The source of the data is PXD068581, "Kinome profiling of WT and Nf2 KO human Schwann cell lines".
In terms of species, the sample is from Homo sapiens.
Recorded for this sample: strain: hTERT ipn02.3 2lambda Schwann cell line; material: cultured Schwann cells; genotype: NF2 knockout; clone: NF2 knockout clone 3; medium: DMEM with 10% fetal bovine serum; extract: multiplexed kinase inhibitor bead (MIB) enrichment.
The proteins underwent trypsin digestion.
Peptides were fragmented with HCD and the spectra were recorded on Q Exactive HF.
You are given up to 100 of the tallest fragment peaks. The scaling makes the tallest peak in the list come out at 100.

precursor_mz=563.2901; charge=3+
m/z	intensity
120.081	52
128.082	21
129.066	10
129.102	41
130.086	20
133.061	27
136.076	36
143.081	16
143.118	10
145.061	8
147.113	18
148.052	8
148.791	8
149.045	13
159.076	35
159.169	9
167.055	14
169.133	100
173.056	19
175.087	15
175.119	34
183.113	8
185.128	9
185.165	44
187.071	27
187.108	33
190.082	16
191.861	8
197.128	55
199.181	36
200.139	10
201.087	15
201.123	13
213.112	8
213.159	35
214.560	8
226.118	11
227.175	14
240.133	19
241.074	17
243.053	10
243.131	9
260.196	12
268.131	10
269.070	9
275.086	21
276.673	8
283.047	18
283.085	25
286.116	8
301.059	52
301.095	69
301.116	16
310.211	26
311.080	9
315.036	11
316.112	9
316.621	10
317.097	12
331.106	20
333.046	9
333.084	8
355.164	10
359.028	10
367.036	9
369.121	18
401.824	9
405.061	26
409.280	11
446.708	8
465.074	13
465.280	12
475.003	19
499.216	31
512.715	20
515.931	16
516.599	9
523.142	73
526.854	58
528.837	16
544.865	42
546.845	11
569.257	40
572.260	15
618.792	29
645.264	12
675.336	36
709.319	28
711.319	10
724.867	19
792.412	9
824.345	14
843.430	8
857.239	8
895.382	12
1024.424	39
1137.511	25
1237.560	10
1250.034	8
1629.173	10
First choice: AAPVLVIEADHHMER
Estimated confidence: near certain, 99%
Mods: none
Theoretical neutral mass: 1686.8512 Da
Precursor mass error: -1.6 ppm
Explained intensity: 18%
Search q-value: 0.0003
Protein's organism: Homo sapiens
Peak assignments: 175.119 = y1; 572.260 = y4; 709.319 = y5; 355.164 = y5^2+; 824.345 = y6; 895.382 = y7; 1024.424 = y8; 512.715 = y8^2+; 1137.511 = y9; 569.257 = y9^2+; 618.792 = y10^2+; 675.336 = y11^2+; 724.867 = y12^2+; 515.931 = y13^3+; 143.081 = b2; 240.133 = b3